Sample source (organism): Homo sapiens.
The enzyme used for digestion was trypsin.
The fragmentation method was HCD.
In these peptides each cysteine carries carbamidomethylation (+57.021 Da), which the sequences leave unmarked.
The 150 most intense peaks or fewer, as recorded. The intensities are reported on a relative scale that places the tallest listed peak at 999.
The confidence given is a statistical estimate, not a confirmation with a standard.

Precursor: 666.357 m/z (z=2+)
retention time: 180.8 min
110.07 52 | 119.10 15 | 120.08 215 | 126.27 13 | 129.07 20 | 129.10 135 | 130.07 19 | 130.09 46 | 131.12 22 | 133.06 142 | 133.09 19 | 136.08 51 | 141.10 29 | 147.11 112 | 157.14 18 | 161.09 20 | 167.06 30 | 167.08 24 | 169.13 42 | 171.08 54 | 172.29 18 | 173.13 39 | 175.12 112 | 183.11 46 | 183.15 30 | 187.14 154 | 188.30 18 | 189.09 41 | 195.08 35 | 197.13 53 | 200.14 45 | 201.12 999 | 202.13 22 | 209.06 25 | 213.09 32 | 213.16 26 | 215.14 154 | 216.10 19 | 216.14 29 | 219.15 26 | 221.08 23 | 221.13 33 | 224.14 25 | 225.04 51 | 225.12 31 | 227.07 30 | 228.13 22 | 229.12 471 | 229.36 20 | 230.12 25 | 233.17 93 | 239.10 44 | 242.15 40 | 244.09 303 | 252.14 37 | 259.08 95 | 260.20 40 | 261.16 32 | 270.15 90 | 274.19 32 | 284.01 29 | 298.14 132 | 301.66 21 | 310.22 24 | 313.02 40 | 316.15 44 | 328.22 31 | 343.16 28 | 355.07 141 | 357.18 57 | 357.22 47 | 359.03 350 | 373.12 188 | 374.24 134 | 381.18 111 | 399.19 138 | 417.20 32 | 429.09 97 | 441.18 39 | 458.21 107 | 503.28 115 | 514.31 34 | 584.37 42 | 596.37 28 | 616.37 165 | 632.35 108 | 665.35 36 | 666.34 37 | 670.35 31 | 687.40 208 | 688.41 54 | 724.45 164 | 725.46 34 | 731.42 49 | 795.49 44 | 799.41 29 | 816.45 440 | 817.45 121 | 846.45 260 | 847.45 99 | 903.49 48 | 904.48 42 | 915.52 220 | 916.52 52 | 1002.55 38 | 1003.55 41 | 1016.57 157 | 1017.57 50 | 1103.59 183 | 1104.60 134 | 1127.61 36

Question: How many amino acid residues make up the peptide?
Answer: It has 12 residues.

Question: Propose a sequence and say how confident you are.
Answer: DLSTVEALQ(+0.98)NLK 98%

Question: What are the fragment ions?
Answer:
129.10 y1-H2O
130.09 y1-NH3
147.11 y1
161.09 internal ST-CO
171.08 internal ST-H2O
189.09 internal ST
200.14 internal NL-CO
201.12 a2
202.13 a2 M+1
216.10 internal Q(+0.98)N-CO
228.13 internal NL
229.12 b2
230.12 b2 M+1
244.09 internal Q(+0.98)N
260.20 y2
298.14 b3-H2O
316.15 b3
357.18 internal LQ(+0.98)N
357.22 y3-NH3
374.24 y3
399.19 b4-H2O
417.20 b4
503.28 y4
616.37 y5
687.40 y6
688.41 y6 M+1
816.45 y7
817.45 y7 M+1
915.52 y8
916.52 y8 M+1
1016.57 y9
1017.57 y9 M+1
1103.59 y10
1104.60 y10 M+1

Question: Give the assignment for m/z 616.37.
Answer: The annotation at m/z 616.37 is y5, which stands for the last 5 residues (LQNLK), charge 1+.

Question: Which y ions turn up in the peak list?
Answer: y1, y2, y3, y4, y5, y6, y7, y8, y9 and y10.